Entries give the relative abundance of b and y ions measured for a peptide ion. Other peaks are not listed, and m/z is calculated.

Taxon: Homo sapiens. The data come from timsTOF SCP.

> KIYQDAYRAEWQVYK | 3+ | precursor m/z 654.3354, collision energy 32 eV
310.176 100 y2
405.250 66 b3
409.245 70 y3
519.772 48 b8++
533.308 40 b4
540.285 36 y8++
619.812 58 b10++
648.335 35 b5
657.336 82 y10++
712.852 56 b11++
714.849 58 y11++
719.372 52 b6
776.881 68 b12++
778.878 56 y12++
826.415 50 b13++
860.410 98 y13++
907.947 39 b14++
916.952 57 y14++

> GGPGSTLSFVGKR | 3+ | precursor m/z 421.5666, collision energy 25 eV
303.690 22 y5++
360.235 40 y3
403.748 70 y7++
459.304 59 y4
526.298 100 y10++
606.372 42 y5
693.404 53 y6
806.488 28 y7
994.568 6 y9

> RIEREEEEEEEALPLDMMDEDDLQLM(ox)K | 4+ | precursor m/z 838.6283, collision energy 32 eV
294.148 39 y2
407.232 43 y3
535.291 26 y4
627.273 40 y10++
648.375 43 y5
692.793 39 y11++
750.307 23 y12++
763.402 34 y6
765.339 100 b12++
821.881 92 b13++
855.375 25 y14++
878.429 38 y7
926.950 48 b15++
984.463 25 b16++
1007.471 28 y8
1049.984 40 b17++
1122.498 29 y9
1253.539 43 y10
1352.565 60 b22++

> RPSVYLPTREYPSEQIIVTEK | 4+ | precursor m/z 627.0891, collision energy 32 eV
377.203 44 y3
407.235 74 b7++
440.262 39 b4
476.271 62 y4
589.356 65 y5
600.330 65 b10++
603.325 58 b5
681.862 77 b11++
702.440 84 y6
716.409 35 b6
773.904 55 b13++
830.498 51 y7
838.426 100 b14++
902.455 80 b15++

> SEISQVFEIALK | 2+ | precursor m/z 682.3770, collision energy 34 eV
217.082 100 b2
260.197 17 y2
330.166 20 b3
331.234 41 y3
417.198 28 b4
444.318 38 y4
545.257 34 b5
573.361 49 y5
644.325 40 b6
720.429 49 y6
819.497 19 y7
920.436 15 b8
947.556 54 y8
1034.588 62 y9
1147.672 19 y10

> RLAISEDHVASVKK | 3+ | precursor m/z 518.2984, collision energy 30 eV
374.276 77 y3
461.741 51 b8++
511.275 16 b9++
532.345 42 y5
541.346 55 b5
546.793 100 b10++
631.414 31 y6
670.388 55 b6
703.891 41 b13++
785.415 31 b7
1021.543 36 b9